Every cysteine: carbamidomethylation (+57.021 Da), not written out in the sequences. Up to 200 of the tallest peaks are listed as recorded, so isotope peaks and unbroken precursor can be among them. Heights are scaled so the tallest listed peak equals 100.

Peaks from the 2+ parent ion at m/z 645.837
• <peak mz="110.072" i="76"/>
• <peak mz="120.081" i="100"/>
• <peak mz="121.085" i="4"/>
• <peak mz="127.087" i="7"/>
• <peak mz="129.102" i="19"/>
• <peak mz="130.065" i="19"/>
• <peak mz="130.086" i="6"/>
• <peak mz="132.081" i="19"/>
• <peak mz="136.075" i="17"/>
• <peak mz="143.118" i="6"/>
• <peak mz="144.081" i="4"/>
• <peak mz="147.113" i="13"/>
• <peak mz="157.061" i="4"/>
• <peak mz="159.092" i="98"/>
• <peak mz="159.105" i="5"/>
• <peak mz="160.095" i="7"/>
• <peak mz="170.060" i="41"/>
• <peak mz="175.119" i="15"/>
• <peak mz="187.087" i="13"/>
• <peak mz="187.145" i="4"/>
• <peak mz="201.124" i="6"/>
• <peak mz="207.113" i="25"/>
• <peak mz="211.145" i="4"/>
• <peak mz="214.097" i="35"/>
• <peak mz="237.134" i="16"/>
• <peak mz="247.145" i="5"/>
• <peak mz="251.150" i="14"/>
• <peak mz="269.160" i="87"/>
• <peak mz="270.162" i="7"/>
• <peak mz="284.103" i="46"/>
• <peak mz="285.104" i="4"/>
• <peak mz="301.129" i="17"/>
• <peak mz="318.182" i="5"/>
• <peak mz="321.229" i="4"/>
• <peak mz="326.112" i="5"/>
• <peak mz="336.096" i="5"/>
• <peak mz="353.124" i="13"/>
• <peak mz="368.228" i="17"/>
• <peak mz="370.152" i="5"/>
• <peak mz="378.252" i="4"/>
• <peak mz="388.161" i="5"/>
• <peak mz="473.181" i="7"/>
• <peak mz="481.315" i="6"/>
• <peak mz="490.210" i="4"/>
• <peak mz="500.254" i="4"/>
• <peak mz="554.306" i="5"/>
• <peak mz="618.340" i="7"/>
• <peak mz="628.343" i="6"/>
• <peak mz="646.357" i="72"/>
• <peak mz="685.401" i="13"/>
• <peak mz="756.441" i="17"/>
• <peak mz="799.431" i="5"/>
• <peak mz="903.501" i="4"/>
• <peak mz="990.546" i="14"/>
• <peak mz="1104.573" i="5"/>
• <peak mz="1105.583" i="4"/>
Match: WNSFAGFLVHL - confident, 99%
Mods: none
Chemical formula: C64H87N15O14
Matched intensity: 58%
Backbone bonds with an ion: 8 of 10
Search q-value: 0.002
Cleavage: one end was not made by the enzyme
Order not fixed by the main ion series: G6-F7, H10-L11
Assignments: 120.08 imm. F | 159.09 imm. W | 269.16 y(2) | 110.07 imm. H | 284.10 b(2)-NH3 | 301.13 b(2) | 756.44 y(7) | 368.23 y(3) | 237.13 int VH | 990.55 y(9) | 251.15 y(2)-H2O | 685.40 y(6) | 270.16 y(2) M+1 | 160.10 imm. W M+1 | 481.32 y(4) | 1104.57 y(10) | 318.18 int GFL | 388.16 b(3) | 370.15 b(3)-H2O | 903.50 y(8) | 121.09 imm. F M+1 | 1105.58 y(10) M+1 | 285.10 b(2)-NH3 M+1

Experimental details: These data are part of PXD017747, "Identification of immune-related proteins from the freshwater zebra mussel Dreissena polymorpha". The sample was sourced from Dreissena polymorpha. The peptides come from proteins digested with trypsin. Acquisition instrument: Q Exactive HF.